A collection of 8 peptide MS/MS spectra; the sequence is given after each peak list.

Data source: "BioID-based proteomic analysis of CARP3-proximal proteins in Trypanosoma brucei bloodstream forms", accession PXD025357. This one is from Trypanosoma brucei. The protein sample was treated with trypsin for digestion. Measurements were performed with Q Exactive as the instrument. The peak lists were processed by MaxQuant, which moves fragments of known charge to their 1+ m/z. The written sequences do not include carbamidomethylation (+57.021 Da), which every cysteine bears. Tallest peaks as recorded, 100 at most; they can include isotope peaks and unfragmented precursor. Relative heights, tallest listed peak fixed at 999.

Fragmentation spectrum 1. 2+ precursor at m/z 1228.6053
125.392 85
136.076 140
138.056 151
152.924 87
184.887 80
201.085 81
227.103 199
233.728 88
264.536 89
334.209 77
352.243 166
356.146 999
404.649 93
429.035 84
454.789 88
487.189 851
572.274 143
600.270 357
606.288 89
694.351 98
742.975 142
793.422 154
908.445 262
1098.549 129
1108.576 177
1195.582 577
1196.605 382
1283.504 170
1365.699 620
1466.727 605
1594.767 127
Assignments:
694.351,y6+
793.422,y7+ +V
908.445,y8+ +D
1108.576,y10+ +SI
1195.582,y11+ +S
1365.699,y13+ +GI
1466.727,y14+ +T
600.270,b5-H2O+
227.103,int PE
356.146,int PEE
136.076,immonium Y
Potential peptides: {"VYPEEMIQTGISSIDVMTSISR": "90%"}
Monoisotopic mass: 2455.1975 Da; Mass error: -0.6 ppm; Cleavages seen: 7 of 21; Protein match: Vacuolar proton pump subunit B (Tb11.01.3560, Q383B1); Protein's organism: Trypanosoma brucei

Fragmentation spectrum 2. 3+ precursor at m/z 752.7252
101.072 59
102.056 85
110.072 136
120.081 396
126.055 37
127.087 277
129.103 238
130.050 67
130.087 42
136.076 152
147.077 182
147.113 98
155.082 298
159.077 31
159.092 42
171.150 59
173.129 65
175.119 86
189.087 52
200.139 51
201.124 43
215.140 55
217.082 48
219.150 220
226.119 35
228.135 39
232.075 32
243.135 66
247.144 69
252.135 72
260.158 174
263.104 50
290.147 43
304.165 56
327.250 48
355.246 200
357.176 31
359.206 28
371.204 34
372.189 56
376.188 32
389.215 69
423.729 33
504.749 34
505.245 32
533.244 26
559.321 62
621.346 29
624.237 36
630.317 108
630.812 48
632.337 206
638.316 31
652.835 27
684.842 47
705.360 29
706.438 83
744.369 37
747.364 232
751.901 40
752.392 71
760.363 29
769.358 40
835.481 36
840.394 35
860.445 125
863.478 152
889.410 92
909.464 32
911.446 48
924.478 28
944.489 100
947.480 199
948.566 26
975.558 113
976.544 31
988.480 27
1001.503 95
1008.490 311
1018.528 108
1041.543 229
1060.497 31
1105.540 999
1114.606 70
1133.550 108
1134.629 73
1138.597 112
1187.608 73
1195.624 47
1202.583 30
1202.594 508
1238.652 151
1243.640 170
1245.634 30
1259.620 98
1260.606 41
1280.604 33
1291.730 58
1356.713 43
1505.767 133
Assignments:
147.113,y1+ +K
389.215,y3+ +QN
632.337,y6+ +GSV
747.364,y7+ +D
860.445,y8+ +L
947.480,y9+ +S
1018.528,y10+ +A
1133.550,y11+ +D
1280.604,y12+ +F
621.346,b5+
863.478,b7+ +IE
976.544,b8+ +L
1238.652,b10+ +FD
129.103,y1-H2O+
130.087,y1-NH3+
371.204,y3-H2O+
372.189,y3-NH3+
1001.503,y10-NH3+
359.206,b6-NH3++
423.729,b7-NH3++
835.481,a7+
948.566,a8+
357.176,int NIE
376.188,int LFD
101.072,immonium Q
102.056,immonium E
110.072,immonium H
120.081,immonium F
Potential peptides: {"HKLQNIELFDASLDGSVQNK": "99%"}
Monoisotopic mass: 2255.1546 Da; Mass error: -0.4 ppm; Cleavages seen: 11 of 19; Protein match: Heat shock protein, mitochondrial, putative (Tb11.02.0250, Q386P5); Protein's organism: Trypanosoma brucei

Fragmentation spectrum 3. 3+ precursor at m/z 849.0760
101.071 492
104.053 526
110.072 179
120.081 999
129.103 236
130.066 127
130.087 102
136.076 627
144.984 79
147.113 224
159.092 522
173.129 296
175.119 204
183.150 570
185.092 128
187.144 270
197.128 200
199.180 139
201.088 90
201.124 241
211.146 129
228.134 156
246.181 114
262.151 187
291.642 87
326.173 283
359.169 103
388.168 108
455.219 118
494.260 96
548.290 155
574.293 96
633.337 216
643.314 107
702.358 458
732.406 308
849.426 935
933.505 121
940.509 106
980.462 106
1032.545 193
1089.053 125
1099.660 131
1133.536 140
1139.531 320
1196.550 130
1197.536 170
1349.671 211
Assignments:
147.113,y1+ +K
246.181,y2+ +V
633.337,y5+ +MQQ
732.406,y6+ +V
1139.531,y9+ +DEY
1349.671,y11+ +PI
702.358,b6+
980.462,b8+ +FM
1196.550,b10+ +TD
129.103,y1-H2O+
130.087,y1-NH3+
228.134,int QV
101.071,immonium Q
104.053,immonium M
120.081,immonium F
136.076,immonium Y
Potential peptides: {"RGM(+15.99)EVLFMTDPIDEYVMQQVK": "90%"}
Monoisotopic mass: 2544.2063 Da; Mass error: -0.0 ppm; Cleavages seen: 8 of 20; Protein match: Heat shock protein 83 (HSP83, P12861); Protein's organism: Trypanosoma brucei

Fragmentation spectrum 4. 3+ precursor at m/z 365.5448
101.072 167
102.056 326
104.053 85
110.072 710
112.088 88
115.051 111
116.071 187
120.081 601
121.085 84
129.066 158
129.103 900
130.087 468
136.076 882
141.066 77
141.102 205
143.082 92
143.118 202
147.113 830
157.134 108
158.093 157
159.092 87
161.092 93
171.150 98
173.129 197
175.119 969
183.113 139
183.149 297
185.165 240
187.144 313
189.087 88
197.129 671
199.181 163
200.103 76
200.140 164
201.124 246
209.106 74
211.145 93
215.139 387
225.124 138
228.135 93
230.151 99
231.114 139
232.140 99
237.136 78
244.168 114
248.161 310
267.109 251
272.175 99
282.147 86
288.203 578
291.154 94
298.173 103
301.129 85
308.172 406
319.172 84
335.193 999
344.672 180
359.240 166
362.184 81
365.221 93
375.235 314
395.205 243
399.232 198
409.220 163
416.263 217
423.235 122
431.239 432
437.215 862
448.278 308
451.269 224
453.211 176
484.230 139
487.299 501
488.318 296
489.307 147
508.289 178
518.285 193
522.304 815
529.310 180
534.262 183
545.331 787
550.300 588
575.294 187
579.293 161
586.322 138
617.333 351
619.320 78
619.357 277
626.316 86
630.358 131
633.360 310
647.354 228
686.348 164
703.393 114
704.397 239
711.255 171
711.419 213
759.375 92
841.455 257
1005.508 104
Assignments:
147.113,y1+ +K
248.161,y2+ +T
335.193,y3+ +S
448.278,y4+ +I
545.331,y5+ +P
308.172,b3+ +AVH
437.215,b4+ +E
550.300,b5+ +I
647.354,b6+ +P
129.103,y1-H2O+
130.087,y1-NH3+
230.151,y2-H2O+
116.071,y2-NH3++
143.118,a2+
409.220,a4+
522.304,a5+
619.357,a6+
102.056,immonium E
110.072,immonium H
Potential peptides: {"AVHEIPISTK": "99%"}
Monoisotopic mass: 1093.6132 Da; Mass error: -0.5 ppm; Cleavages seen: 7 of 9; Protein match: Nucleoside-diphosphate kinase (Tb10.6k15.3460, Q38AP0); Protein's organism: Trypanosoma brucei

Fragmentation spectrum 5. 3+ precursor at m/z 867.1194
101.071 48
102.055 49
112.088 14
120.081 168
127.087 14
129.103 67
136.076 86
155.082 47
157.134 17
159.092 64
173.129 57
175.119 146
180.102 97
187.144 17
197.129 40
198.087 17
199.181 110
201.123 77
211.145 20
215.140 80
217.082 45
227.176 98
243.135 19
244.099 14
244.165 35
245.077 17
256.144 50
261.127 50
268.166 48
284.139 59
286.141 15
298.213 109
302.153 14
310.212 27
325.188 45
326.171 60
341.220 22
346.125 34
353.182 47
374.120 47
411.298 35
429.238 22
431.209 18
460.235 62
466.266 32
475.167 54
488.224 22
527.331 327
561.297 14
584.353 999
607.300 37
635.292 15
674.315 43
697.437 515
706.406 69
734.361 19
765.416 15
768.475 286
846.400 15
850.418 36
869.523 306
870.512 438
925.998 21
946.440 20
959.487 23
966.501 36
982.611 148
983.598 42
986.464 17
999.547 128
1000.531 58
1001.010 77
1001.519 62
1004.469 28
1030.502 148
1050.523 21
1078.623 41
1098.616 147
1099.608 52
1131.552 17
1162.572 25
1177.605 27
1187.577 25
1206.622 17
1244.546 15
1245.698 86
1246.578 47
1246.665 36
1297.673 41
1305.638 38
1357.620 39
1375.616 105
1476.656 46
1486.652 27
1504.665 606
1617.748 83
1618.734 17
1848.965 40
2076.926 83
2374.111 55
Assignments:
175.119,y1+ +R
527.331,y5+
584.353,y6+ +G
697.437,y7+ +L
768.475,y8+ +A
869.523,y9+ +T
982.611,y10+ +L
261.127,b2+ +LM(+15.99)
1030.502,b9+
1131.552,b10+ +T
1246.578,b11+ +D
1375.616,b12+ +E
1504.665,b13+ +E
1617.748,b14+ +I
1177.605,b22++
197.129,b2-CH4SO+
966.501,b9-CH4SO+
1357.620,b12-H2O+
1486.652,b13-H2O+
127.087,int GP-CO
155.082,int GP
173.129,int SI-CO
187.144,int LT-CO
199.181,int IL-CO
201.123,int SI
211.145,int PL
215.140,int LT
217.082,int TD
227.176,int IL
243.135,int EI
245.077,int DE
268.166,int LGP
346.125,int TDE
374.120,int DEE
475.167,int TDEE
102.055,immonium E
112.088,immonium R-NH3
120.081,immonium F
Potential peptides: {"LM(+15.99)FSIDHAVTDEEILTALGPLAAR": "99%"}
Monoisotopic mass: 2598.3363 Da; Mass error: +0.0 ppm; Cleavages seen: 14 of 23; Protein match: RNA-binding protein (Tb06.26G9.840, Q587B0); Protein's organism: Trypanosoma brucei

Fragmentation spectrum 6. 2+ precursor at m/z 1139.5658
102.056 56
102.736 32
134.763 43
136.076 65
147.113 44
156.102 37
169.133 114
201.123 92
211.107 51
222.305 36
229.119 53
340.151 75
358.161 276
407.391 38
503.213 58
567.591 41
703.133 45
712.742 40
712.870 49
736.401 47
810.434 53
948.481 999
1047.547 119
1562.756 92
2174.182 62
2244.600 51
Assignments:
147.113,y1+ +K
736.401,y7+
948.481,y9+ +PD
1047.547,y10+ +V
229.119,b2+ +EV
358.161,b3+ +E
211.107,b2-H2O+
340.151,b3-H2O+
503.213,b4-H2O+
102.056,a1+
201.123,a2+
136.076,immonium Y
Potential peptides: {"EVEYPVGVQTEVPDTNGGLFK": "90%"}
Monoisotopic mass: 2277.1165 Da; Mass error: +0.2 ppm; Cleavages seen: 6 of 20; Protein match: peptidylprolyl isomerase (Tb10.61.0180, Q387Q5); Protein's organism: Trypanosoma brucei

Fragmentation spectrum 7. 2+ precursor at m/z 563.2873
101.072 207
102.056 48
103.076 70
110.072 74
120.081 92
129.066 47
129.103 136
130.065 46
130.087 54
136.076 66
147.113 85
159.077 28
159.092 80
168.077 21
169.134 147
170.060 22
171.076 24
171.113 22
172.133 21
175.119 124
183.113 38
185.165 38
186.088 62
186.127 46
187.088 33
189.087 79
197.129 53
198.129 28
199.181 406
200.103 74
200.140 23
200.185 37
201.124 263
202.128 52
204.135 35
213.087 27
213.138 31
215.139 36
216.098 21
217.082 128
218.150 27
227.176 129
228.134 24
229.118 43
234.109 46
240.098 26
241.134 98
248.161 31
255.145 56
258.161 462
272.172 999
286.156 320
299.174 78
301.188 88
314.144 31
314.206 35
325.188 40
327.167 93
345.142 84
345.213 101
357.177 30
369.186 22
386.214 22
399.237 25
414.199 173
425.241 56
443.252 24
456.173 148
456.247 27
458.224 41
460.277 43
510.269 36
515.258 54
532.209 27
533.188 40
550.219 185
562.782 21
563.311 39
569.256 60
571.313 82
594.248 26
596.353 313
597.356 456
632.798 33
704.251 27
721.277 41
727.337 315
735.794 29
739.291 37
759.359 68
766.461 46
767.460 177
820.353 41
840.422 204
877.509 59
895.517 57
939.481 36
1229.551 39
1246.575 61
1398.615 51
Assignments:
175.119,y1+ +R
272.172,y2+ +P
515.258,y4+ +QD
727.337,y6+ +PD
840.422,y7+ +L
286.156,b2+ +WV
399.237,b3+ +L
255.145,y2-NH3+
369.186,y3-H2O+
258.161,a2+
425.241,int VLPD
456.173,int PDQD
101.072,immonium Q
159.092,immonium W
Potential peptides: {"WVLPDQDPR": "99%"}
Monoisotopic mass: 1124.5615 Da; Mass error: -1.3 ppm; Cleavages seen: 5 of 8; Protein match: Mitochondrial import inner membrane translocase subunit TIM50 (Tb10.70.3070, Q38BI2); Protein's organism: Trypanosoma brucei

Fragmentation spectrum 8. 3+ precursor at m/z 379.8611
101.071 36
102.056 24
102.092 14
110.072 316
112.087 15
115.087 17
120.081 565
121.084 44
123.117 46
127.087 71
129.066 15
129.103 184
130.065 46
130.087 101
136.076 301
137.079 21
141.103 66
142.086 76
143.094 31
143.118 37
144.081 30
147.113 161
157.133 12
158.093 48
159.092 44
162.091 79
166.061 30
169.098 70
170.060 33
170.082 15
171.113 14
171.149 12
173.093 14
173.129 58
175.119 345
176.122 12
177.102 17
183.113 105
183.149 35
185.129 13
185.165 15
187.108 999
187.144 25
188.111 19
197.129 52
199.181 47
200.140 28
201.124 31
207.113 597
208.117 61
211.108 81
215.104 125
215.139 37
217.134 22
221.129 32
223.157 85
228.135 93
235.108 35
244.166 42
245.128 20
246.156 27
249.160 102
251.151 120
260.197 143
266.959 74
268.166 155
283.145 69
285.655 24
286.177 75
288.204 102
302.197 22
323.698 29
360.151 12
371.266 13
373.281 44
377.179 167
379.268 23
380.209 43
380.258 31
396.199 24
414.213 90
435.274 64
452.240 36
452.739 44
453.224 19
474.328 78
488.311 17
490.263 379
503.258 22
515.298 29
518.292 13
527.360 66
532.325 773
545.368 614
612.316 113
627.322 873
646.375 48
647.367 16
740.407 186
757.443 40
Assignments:
175.119,y1+ +R
377.179,y3+ +SD
490.263,y4+ +I
627.322,y5+ +H
740.407,y6+ +L
452.240,y7++ +Y
235.108,b2+ +SF
158.093,y1-NH3+
360.151,y3-NH3+
207.113,a2+
414.213,int YLH
110.072,immonium H
112.087,immonium R-NH3
120.081,immonium F
136.076,immonium Y
121.084,immonium F M+1
137.079,immonium Y M+1
176.122,y1+ M+1
208.117,a2+ M+1
Potential peptides: {"SFYLHISDR": "99%"}
Monoisotopic mass: 1136.5615 Da; Mass error: +0.0 ppm; Cleavages seen: 6 of 8; Protein match: Uncharacterized protein (1F7.275, Q586C8); Protein's organism: Trypanosoma brucei